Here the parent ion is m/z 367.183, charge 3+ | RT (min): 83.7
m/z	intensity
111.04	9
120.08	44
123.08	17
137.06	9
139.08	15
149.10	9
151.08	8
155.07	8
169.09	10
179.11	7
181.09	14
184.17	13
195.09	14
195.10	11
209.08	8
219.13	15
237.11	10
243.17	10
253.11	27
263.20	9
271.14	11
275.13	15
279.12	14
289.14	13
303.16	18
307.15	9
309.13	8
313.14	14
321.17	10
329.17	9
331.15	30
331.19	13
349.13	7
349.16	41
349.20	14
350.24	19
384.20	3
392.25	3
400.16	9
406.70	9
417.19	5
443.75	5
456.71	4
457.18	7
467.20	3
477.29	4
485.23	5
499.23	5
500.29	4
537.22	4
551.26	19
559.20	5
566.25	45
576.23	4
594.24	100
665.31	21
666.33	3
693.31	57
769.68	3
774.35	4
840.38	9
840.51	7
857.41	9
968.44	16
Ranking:
* GHDFHVFQI 0.98
Modifications: none | Formula: C52H70N14O13 | Matched intensity: 38% | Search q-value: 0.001 | Protein: BCAS3 microtubule associated cell migration factor (BCAS3, Q9H6U6) | Taxon: Homo sapiens | Order not fixed by the main ion series: G1-H2, D3-F4
Interpreted peaks:
111.04	9	?
120.08	44	imm(F)
123.08	17	?
137.06	9	?
139.08	15	?
149.10	9	?
151.08	8	?
155.07	8	?
169.09	10	?
179.11	7	?
181.09	14	?
184.17	13	?
195.09	14	b2+
195.10	11	?
209.08	8	?
219.13	15	?
237.11	10	?
243.17	10	?
253.11	27	?
263.20	9	?
271.14	11	?
275.13	15	?
279.12	14	?
289.14	13	?
303.16	18	?
307.15	9	?
309.13	8	?
313.14	14	?
321.17	10	?
329.17	9	?
331.15	30	?
331.19	13	?
349.13	7	?
349.16	41	?
349.20	14	?
350.24	19	?
384.20	3	internal FHV
392.25	3	?
400.16	9	internal HDF
406.70	9	?
417.19	5	?
443.75	5	?
456.71	4	?
457.18	7	b4+
467.20	3	?
477.29	4	?
485.23	5	?
499.23	5	internal DFHV
500.29	4	?
537.22	4	internal HDFH
551.26	19	?
559.20	5	?
566.25	45	a5+
576.23	4	b5-H2O+
594.24	100	b5+
665.31	21	a6+
666.33	3	?
693.31	57	b6+
769.68	3	?
774.35	4	?
840.38	9	b7+
840.51	7	?
857.41	9	?
968.44	16	b8+

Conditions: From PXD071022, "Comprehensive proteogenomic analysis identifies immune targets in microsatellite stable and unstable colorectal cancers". The sample under study is from Homo sapiens. The sample: material: primary tumor tissue (colon); clinical group: colorectal adenocarcinoma; extract: HLA class I peptides (W6/32 immunoprecipitation). No enzymatic digestion preceded the measurement of these peptides. The measurements were made on Orbitrap Ascend.